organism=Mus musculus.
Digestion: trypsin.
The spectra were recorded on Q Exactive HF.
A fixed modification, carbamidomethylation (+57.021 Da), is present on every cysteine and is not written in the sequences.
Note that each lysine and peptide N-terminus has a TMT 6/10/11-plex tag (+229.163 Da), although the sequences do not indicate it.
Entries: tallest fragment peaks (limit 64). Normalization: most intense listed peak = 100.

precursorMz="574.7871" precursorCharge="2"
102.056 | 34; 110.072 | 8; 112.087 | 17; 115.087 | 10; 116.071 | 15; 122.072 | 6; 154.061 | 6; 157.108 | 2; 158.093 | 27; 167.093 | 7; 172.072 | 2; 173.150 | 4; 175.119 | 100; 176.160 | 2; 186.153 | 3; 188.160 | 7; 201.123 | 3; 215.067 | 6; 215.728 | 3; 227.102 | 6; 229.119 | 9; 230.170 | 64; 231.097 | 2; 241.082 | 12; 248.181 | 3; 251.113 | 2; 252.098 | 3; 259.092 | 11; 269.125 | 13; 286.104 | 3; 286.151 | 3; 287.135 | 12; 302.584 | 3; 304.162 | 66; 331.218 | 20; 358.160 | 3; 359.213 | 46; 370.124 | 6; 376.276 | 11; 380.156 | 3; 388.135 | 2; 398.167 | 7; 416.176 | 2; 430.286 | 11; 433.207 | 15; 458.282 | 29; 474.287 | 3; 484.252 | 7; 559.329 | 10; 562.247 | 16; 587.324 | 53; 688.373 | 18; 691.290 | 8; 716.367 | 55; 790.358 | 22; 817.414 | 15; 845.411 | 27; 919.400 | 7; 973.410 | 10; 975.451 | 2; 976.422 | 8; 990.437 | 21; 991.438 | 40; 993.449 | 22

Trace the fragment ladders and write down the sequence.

From precursor m/z 574.7871 and charge 2+, the neutral mass comes to 1147.560 Da.

From a start of water plus a proton (19.018), the y ions read from the C-terminal end:
y1 175.119: +156.101 = R
y2 304.162: +129.043 = E
y3 433.207: +129.045 = E
y4 562.247: +129.040 = E
y5 691.290: +129.043 = E
y6 790.358: +99.068 = V
From: last y ion; to: whole peptide (MH+); difference: 358.21 = E with the terminal +229.16

b ladder from the N-terminus, baseline proton = 1.007:
b1 359.213: +358.206 = E with the terminal +229.16
b2 458.282: +99.069 = V
b3 587.324: +129.042 = E
b4 716.367: +129.043 = E
b5 845.411: +129.044 = E
MH+ minus water minus the last b ion: 285.15 = possibly E + R, or V + W

Calculated mass 1147.556 Da; matched peptide EVEEEER.

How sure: 99%
Peak annotations:
- 102.056: E immonium
- 112.087: R-NH3 immonium
- 157.108: y1-H2O
- 158.093: y1-NH3
- 175.119: y1
- 201.123: internal VE-CO
- 229.119: internal VE
- 230.170: intact tag
- 231.097: internal EE-CO
- 241.082: internal EE-H2O
- 259.092: internal EE
- 286.151: y2-H2O
- 287.135: y2-NH3
- 304.162: y2
- 331.218: a1
- 358.160: internal VEE
- 359.213: b1
- 370.124: internal EEE-H2O
- 388.135: internal EEE
- 416.176: y3-NH3
- 430.286: a2
- 433.207: y3
- 458.282: b2
- 559.329: a3
- 562.247: y4
- 587.324: b3
- 688.373: a4
- 691.290: y5
- 716.367: b4
- 790.358: y6
- 817.414: a5
- 845.411: b5